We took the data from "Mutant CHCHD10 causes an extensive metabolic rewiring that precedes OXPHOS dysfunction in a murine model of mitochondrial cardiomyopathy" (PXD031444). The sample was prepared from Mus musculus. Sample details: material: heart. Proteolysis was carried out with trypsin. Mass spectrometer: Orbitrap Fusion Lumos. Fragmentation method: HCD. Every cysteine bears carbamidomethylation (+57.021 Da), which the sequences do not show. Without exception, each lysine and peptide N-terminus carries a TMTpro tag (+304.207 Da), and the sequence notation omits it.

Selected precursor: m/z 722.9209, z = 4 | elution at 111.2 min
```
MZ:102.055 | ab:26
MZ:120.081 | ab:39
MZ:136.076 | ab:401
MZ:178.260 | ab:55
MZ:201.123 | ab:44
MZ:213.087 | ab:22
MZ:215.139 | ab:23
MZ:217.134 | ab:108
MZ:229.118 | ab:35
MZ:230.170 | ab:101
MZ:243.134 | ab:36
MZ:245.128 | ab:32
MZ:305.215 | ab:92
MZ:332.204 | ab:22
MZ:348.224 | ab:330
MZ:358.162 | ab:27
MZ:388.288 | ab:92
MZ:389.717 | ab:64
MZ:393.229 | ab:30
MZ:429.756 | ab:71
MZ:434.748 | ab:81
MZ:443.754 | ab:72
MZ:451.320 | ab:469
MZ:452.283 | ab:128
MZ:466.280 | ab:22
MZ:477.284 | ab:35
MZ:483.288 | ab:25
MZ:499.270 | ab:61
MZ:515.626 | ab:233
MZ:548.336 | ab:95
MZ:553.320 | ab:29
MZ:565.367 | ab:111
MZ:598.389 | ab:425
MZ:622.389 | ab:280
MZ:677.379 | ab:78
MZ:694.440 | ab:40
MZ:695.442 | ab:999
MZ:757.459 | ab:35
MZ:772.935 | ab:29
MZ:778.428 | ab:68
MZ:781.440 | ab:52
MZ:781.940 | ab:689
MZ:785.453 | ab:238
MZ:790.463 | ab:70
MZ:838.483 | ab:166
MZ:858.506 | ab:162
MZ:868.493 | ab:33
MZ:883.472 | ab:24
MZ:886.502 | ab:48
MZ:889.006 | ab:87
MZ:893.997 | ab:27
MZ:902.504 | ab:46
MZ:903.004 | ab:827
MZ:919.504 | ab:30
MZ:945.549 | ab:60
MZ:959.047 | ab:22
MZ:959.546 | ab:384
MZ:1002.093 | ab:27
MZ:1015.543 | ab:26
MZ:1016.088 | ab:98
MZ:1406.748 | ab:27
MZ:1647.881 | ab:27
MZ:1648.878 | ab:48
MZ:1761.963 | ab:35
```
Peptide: FLGYTEKDLELLYPFK
How sure: 99%
Modifications: only the fixed ones | Formula: C121[13C]21H217N21[15N]6O35 | Theoretical neutral mass: 2887.6557 Da | Precursor mass error: -0.4 ppm | Bonds covered: 14 of 15 | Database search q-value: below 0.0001 | Protein: Epoxide hydrolase 1 (Ephx1, Q9D379) | Organism: Mus musculus | Precursor neutral mass: 2887.654 Da | Order taken from the database: K7-D8
Matched peaks: 102.055 immonium E | 120.081 immonium F | 136.076 immonium Y | 201.123 internal DL-CO | 215.139 internal LE-CO | 217.134 internal PF-CO | 229.118 internal DL | 243.134 internal LE | 245.128 internal PF | 305.215 intact tag | 348.224 y3 2+ | 358.162 internal DLE | 429.756 y4 2+ | 451.320 y1 | 452.283 b1 | 548.336 internal KD | 565.367 b2 | 598.389 y2 | 622.389 b3 | 677.379 internal EKD | 695.442 y3 | 757.459 a4 | 772.935 b8-H2O 2+ | 778.428 internal TEKD | 781.940 b8 2+ | 785.453 b4 | 790.463 internal EKDL | 838.483 b9 2+ | 858.506 y4 | 868.493 b5-H2O | 886.502 b5 | 893.997 b10-H2O 2+ | 903.004 b10 2+ | 959.546 b11 2+ | 1002.093 y11 2+ | 1015.543 b6 | 1016.088 b12 2+